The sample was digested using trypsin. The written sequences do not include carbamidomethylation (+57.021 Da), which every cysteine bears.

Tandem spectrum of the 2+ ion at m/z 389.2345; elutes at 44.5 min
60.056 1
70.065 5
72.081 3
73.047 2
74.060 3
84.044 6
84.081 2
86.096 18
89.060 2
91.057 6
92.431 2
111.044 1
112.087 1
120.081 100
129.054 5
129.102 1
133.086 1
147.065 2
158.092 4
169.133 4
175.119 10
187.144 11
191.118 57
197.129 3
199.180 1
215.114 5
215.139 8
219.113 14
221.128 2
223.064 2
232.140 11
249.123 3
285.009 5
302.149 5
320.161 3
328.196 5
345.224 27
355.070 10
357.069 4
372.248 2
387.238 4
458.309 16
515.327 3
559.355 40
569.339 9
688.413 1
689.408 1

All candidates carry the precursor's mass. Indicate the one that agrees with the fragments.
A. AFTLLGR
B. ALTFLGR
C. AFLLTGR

Answer: A
Tally of matched b and y ions: 7 for A, 3 for B and 4 for C.

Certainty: 99%
Fragment matches: y1 +R at 175.119, y2 +G at 232.140, y3 +L at 345.224, y4 +L at 458.309, y5 +T at 559.355, b2 +AF at 219.113, b3 +T at 320.161, y1-NH3 at 158.092, y2-NH3 at 215.114, y3-NH3 at 328.196, y6-H2O at 688.413, b3-H2O at 302.149, a2 at 191.118, internal TL-CO at 187.144, internal TL-H2O at 197.129, internal TL at 215.139, internal FT-CO at 221.128, internal FT at 249.123, T immonium at 74.060, L/I immonium at 86.096, R-NH3 immonium at 112.087, F immonium at 120.081